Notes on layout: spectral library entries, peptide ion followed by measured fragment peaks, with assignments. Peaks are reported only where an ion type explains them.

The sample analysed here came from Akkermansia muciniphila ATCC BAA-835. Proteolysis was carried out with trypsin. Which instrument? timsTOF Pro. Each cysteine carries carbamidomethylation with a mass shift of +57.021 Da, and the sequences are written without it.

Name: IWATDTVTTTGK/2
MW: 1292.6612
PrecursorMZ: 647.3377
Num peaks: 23
272.176 345 a2
300.170 397 b2
305.180 22 y3
359.170 17 int. WAT
371.207 170 b3
406.231 55 y4
454.240 13 b4-H2O
472.255 40 b4
474.196 12 int. WATD
507.275 206 y5
581.785 143 y11-H2O 2+
587.280 35 b5
606.342 89 y6
670.324 20 b6-H2O
707.391 169 y7
822.419 236 y8
905.453 22 y9-H2O
923.464 431 y9
976.490 86 y10-H2O
994.503 999 y10
1163.566 205 y11-NH3
1180.581 404 y11
1293.664 498 precursor
Assignment confidence: 99%

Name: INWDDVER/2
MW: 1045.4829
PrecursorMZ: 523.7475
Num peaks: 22
211.109 12 b2-NH3
228.134 48 b2
287.135 17 y2-NH3
304.164 29 y2
397.182 19 b3-NH3
403.229 143 y3
410.187 30 y6 2+
414.213 24 b3
417.139 16 int. WDD
501.237 17 y4-NH3
512.212 51 b4-NH3
515.236 73 precursor-NH3 2+
518.256 356 y4
529.246 11 b4
615.273 15 y5-H2O
627.233 17 b5-NH3
633.282 600 y5
644.272 15 b5
802.336 129 y6-NH3
819.359 999 y6
916.379 187 y7-NH3
933.408 41 y7
Assignment confidence: 99%

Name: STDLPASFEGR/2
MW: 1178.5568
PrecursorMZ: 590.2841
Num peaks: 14
286.103 110 b3-H2O
304.113 294 b3
361.187 15 y3
389.202 86 a4
399.185 21 b4-H2O
417.197 103 b4
438.733 26 y8 2+
508.254 18 y4
514.250 12 b5
595.281 77 y5
666.317 77 y6
763.369 999 y7
876.455 63 y8
991.486 67 y9
Assignment confidence: 99%